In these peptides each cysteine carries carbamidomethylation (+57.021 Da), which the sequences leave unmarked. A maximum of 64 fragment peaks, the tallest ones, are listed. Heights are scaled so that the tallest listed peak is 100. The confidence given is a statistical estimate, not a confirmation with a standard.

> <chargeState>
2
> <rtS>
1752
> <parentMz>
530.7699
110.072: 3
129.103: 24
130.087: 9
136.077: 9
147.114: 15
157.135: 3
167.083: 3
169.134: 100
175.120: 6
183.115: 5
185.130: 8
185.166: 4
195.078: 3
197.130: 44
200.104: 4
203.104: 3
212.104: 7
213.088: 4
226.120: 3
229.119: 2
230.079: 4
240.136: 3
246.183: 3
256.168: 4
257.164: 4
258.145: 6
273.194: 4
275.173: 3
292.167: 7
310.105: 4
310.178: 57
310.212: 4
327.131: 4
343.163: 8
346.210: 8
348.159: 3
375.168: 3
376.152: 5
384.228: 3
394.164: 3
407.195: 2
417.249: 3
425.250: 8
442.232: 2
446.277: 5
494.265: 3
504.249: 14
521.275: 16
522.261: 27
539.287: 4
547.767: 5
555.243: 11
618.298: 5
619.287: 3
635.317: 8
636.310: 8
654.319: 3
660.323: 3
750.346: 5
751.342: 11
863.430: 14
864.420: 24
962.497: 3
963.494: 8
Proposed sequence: PVIDNPN[+0.9840]YK (fairly high) or PVIDNPNYK via the M+1 peak (very low)
Modifications: deamidation on N7 | Molecular formula: C48H73N11O16 | Calculated monoisotopic mass: 1059.5237 Da | Explained intensity: 71% | Backbone bonds with an ion: 7 of 8 | Observed mass: 1059.525 Da
Annotated peaks for the leading candidate: 129.103 is y1-H2O, 130.087 is y1-NH3, 136.077 is Y immonium, 147.114 is y1, 169.134 is a2, 197.130 is b2, 212.104 is internal NP, 213.088 is internal PN[+0.9840], 229.119 is internal ID, 230.079 is internal DN, 292.167 is y2-H2O, 310.178 is y2, 310.212 is b3, 327.131 is internal DNP, 343.163 is internal IDN, 376.152 is internal PN[+0.9840]Y, 407.195 is y3-H2O, 442.232 is internal VIDN, 504.249 is y4-H2O, 521.275 is b5-H2O, 522.261 is y4, 539.287 is b5, 636.310 is y5, 751.342 is y6, 864.420 is y7, 963.494 is y8

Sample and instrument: Taxonomy: Homo sapiens. The peptides result from digestion with trypsin. Frag. method: HCD.